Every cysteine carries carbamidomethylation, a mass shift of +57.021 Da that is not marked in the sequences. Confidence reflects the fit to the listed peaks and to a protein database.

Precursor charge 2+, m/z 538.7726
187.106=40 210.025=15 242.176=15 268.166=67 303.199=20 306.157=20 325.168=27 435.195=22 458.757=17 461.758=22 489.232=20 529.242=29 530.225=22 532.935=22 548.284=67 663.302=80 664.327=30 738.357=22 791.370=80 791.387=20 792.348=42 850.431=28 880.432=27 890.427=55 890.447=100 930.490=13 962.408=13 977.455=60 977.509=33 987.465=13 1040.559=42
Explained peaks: 187.106: b2; 268.166: b3-H2O; 306.157: y2; 435.195: y3; 489.232: y8 2+; 548.284: y4; 663.302: y5; 791.370: y6; 890.447: y7; 977.455: y8
Sequence: VSVQDLEMR
Estimated probability: 0.99
Formula: C44H77N13O16S; Precursor error: -2.4 ppm; Explained intensity: 51%; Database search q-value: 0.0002; Organism: Fasciola hepatica; Residues whose order the peaks leave open: M8-R9

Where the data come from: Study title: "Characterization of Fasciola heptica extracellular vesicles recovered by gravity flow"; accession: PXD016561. The sample was sourced from Fasciola hepatica. Extracellular vesicles from 5 h adult worm excretory-secretory culture, concentrated by gravity flow dialysis (1000 kDa) and 0.2 µm filtered; in-solution trypsin digestion, C18 stage tip, nanoLC-ESI-MS/MS on Orbitrap Fusion, Mascot/Scaffold search. Sample conditions: material: extracellular vesicles from excretory-secretory products; time: adult stage, 5 h culture; extract: gravity flow dialysis isolation. Enzyme used for proteolysis: trypsin.